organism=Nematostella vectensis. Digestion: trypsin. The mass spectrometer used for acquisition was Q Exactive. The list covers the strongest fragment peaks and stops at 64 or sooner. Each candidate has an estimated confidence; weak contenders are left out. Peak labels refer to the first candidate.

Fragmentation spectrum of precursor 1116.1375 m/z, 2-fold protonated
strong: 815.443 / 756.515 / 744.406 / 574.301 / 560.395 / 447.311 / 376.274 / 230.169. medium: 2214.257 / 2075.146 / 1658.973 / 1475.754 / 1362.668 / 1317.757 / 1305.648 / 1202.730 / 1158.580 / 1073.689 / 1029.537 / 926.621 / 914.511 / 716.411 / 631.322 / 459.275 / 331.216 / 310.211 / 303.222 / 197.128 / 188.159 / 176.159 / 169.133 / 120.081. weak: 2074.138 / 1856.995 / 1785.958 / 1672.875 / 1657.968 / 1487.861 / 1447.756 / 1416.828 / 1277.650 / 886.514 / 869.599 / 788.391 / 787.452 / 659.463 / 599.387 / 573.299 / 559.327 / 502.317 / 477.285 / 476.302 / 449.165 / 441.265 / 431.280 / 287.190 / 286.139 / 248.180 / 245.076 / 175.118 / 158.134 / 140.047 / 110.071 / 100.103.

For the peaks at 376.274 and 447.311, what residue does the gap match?
The peaks are 71.037 apart, matching alanine (A) with residue mass 71.037.

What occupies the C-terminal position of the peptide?
Lysine (K).

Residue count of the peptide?
Length: 17 residues.

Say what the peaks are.
376.274 (y1), 447.311 (y2), 560.395 (y3), 659.463 (y4), 756.515 (y5), 869.599 (y6), 926.621 (y7), 1073.689 (y8), 1202.730 (y9), 1317.757 (y10), 1416.828 (y11), 1487.861 (y12), 1657.968 (y14), 331.216 (b1), 459.275 (b2), 574.301 (b3), 631.322 (b4), 744.406 (b5), 815.443 (b6), 914.511 (b7), 1029.537 (b8), 1158.580 (b9), 1305.648 (b10), 1362.668 (b11), 1475.754 (b12), 441.265 (b2-H2O), 303.222 (a1), 431.280 (a2), 716.411 (a5), 787.452 (a6), 886.514 (a7), 1277.650 (a10), 1447.756 (a12), 169.133 (int PV-CO), 197.128 (int PV), 245.076 (int DE), 286.139 (int DGI), 310.211 (int LPV), 449.165 (int DEFG), 120.081 (imm(F)), 230.169 (cleaved tag)

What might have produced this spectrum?
- (+229.16)-TQDGIAVDEFGLPVLAK(+229.16) - 0.99